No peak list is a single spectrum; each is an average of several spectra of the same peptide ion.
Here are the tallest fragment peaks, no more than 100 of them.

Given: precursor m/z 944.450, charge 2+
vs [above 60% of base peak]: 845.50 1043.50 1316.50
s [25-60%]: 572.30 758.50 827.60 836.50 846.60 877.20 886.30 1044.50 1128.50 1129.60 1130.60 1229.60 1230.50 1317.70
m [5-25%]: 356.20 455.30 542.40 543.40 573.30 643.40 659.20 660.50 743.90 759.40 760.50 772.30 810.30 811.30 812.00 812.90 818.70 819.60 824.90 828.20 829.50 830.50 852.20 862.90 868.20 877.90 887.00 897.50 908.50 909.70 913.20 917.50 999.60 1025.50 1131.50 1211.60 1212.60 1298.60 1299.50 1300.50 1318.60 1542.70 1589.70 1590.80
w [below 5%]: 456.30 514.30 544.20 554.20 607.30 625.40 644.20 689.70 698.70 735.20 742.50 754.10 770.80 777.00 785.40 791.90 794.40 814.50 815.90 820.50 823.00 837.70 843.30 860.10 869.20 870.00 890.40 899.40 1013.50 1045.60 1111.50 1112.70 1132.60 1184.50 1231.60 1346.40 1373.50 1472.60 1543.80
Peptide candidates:
* NAISRTDSPGETSPEEVV (0.99)
Modified residues: none; Molecular formula: C77H126N22O33; Share of listed intensity explained: 69%; Bond coverage: 13 of 17; Species: Schizosaccharomyces pombe; Residues whose order the peaks leave open: N1-A2, S4-R5, P9-G10, P14-E15
Labelled peaks: 514.30 a5+ | 542.40 b5+ | 572.30 y5+ | 573.30 y5+ iso1 | 625.40 b6-H2O+ | 643.40 b6+ | 659.20 y6+ | 758.50 b7+ | 759.40 b7+ iso1 | 827.60 b8-H2O+ or b16-H2O++ | 836.50 b16++ | 845.50 b8+ | 846.60 b8+ iso1 | 852.20 y16++ | 886.30 b17++ | 999.60 b10+ | 1025.50 y10-H2O+ | 1043.50 y10+ | 1044.50 y10+ iso1 | 1111.50 b11-NH3+ | 1128.50 b11+ | 1129.60 b11+ iso1 | 1130.60 y11+ | 1131.50 y11+ iso1 | 1211.60 b12-H2O+ | 1212.60 b12-NH3+ | 1229.60 b12+ | 1230.50 b12+ iso1 | 1298.60 b13-H2O+ | 1299.50 b13-NH3+ | 1300.50 b13-NH3+ iso1 | 1316.50 b13+ | 1317.70 b13+ iso1 | 1542.70 b15+ | 1543.80 b15+ iso1 | 1589.70 y15+ | 1590.80 y15+ iso1

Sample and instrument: Taxonomy: Schizosaccharomyces pombe. Ion dissociation was performed by CID. Fragments were measured at unit resolution, so match them within 0.5 m/z.